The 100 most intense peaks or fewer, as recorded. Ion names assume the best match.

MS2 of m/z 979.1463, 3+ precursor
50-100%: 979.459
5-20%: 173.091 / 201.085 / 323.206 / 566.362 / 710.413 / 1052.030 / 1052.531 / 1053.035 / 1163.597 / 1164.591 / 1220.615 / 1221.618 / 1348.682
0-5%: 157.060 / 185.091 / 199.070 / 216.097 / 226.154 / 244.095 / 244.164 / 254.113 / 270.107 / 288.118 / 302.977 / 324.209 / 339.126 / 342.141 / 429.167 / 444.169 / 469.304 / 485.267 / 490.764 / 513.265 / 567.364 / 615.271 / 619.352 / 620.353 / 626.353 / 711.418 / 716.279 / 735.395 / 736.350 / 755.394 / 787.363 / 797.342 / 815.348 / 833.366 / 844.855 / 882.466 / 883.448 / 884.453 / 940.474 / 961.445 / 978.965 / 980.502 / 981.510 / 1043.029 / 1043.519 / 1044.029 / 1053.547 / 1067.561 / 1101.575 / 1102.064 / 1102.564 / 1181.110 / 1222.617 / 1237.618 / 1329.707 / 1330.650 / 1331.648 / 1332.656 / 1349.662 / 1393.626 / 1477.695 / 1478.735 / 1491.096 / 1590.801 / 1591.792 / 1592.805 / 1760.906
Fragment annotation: 244.164 = y2 | 469.304 = y4 | 566.362 = y5 | 710.413 = y7 | 882.466 = y9 | 1163.597 = y12 | 1220.615 = y13 | 1348.682 = y14 | 1590.801 = y16 | 1760.906 = y18 | 1052.030 = y22^2 | 1101.575 = y23^2 | 1237.618 = y27^2 | 201.085 = b2 | 288.118 = b3 | 833.366 = b10 | 226.154 = y2-H2O | 1330.650 = y14-H2O | 1331.648 = y14-NH3 | 1043.029 = y22-H2O^2 | 270.107 = b3-H2O | 444.169 = b5-H2O | 716.279 = b9-H2O | 815.348 = b10-H2O | 173.091 = a2 | 185.091 = internal PS | 216.097 = internal GGT | 323.206 = internal PPK | 513.265 = internal PSSAGI | 324.209 = internal PPK M+1 | 567.364 = y5 M+1 | 711.418 = y7 M+1 | 1052.531 = y22^2 M+1 | 1053.035 = y22^2 M+2 | 1164.591 = y12 M+1 | 1221.618 = y13 M+1 | 1222.617 = y13 M+2 | 1332.656 = y14-NH3 M+1 | 1591.792 = y16 M+1 | 1592.805 = y16 M+2
Top candidate: AESSSGGGTVPSSAGILEQGPSPGDGSPPKPK [90%]
Mods: none; Chemical formula: C123H199N35O48; Theoretical neutral mass: 2934.4207 Da; Error: -1.2 ppm; Intensity explained: 52%; Bond coverage: 15 of 31; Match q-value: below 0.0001; Source protein: Rho GTPase-activating protein 17 (ARHGAP17, Q68EM7); Protein positions: 549-580; Organism: Homo sapiens; Precursor neutral mass: 2934.417 Da; Residues the ladder does not order: A1-E2, G6-T9, P11-A14, G15-I16, L17-E18, P21-P23, G24-D25, G26-S27, P29-K30, P31-K32

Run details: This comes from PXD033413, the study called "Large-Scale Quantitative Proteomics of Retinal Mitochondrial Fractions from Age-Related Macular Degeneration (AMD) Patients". Organism: Homo sapiens. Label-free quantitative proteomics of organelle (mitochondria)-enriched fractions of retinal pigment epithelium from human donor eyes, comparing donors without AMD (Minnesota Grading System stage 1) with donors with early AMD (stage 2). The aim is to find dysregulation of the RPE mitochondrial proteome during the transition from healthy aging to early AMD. Experimental condition: material: retinal pigment epithelium, organelle-enriched fraction; clinical group: no AMD (Minnesota Grading System stage 1). The protease here was trypsin. The data come from Orbitrap Fusion Lumos.